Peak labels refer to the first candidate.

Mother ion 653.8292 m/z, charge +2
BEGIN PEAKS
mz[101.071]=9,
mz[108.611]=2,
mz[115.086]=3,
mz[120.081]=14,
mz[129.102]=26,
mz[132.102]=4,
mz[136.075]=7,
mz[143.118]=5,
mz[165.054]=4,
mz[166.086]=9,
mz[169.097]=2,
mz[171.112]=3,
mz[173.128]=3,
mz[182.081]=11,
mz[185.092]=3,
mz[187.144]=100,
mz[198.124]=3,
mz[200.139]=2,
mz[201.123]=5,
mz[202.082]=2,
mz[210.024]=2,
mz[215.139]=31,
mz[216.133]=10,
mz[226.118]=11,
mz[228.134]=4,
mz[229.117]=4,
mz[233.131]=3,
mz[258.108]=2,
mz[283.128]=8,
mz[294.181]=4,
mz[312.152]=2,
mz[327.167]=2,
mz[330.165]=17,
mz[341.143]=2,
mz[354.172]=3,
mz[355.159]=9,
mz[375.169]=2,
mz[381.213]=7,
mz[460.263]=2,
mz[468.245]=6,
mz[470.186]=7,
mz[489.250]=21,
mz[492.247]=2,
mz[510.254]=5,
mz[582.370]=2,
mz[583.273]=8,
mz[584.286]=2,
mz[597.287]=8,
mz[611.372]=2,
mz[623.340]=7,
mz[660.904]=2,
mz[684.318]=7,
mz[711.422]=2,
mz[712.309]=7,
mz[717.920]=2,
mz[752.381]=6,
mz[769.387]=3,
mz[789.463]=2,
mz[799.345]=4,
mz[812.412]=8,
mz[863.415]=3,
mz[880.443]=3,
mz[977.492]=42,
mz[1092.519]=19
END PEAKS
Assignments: 166.086 = y1, 294.181 = y2, 381.213 = y3, 510.254 = y4, 623.340 = y5, 752.381 = y6, 880.443 = y7, 977.492 = y8, 489.250 = y8^2, 1092.519 = y9, 215.139 = b2, 330.165 = b3, 684.318 = b6, 492.247 = y4-18, 863.415 = y7-17, 312.152 = b3-18, 187.144 = a2, 198.124 = int. PQ-28, 201.123 = int. LD-28, 216.133 = int. SK, 226.118 = int. PQ, 229.117 = int. LD, 258.108 = int. QE, 341.143 = int. DPQ, 355.159 = int. PQE, 468.245 = int. PQEL, 470.186 = int. DPQE, 597.287 = int. PQELE, 101.071 = immonium Q, 120.081 = immonium F
Sequences that fit:
1) TLDPQELESKF (99%)
Molecular formula: C58H91N13O21 | Calculated mass: 1305.6452 Da | Cleavages seen: 9 of 10 | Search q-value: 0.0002 | Organism: Homo sapiens | Measured neutral mass: 1305.644 Da | Order not shown by the fragments: T1-L2

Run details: Source species: Homo sapiens. Cleaved with chymotrypsin. The peptide ions were fragmented by HCD; the mass spectrometer was Q Exactive Plus.